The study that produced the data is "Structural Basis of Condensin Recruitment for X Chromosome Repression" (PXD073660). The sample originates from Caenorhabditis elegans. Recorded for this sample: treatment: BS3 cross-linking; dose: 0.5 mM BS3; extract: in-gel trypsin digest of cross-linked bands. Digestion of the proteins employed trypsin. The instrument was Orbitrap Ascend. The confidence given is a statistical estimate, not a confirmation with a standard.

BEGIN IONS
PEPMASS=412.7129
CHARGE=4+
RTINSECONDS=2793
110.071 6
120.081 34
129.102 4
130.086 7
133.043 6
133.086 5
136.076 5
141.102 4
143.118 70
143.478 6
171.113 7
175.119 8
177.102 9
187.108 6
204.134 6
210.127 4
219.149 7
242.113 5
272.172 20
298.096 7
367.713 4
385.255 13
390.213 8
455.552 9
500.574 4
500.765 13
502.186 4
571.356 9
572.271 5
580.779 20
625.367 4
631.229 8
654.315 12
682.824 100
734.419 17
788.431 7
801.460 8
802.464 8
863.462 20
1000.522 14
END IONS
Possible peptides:
- IGIGFC[Carbamidomethyl]HEYK[Carboxymethyl]LPR, probability 75%
Neutral mass: 1646.822 Da
Explained peaks:
ion	m/z
immonium H	110.071
immonium F	120.081
immonium C(cam)	133.043
immonium Y	136.076
a2	143.118
b2	171.113
y1	175.119
y2	272.172
int. C[Carbamidomethyl]H	298.096
y5^2	367.713
y3	385.255
y10^3	455.552
y7^2	500.765
int. GFC[Carbamidomethyl]H	502.186
y4	571.356
y8-NH3^2	572.271
y8^2	580.779
y9^2	654.315
y10^2	682.824
y5	734.419
y6	863.462
y7	1000.522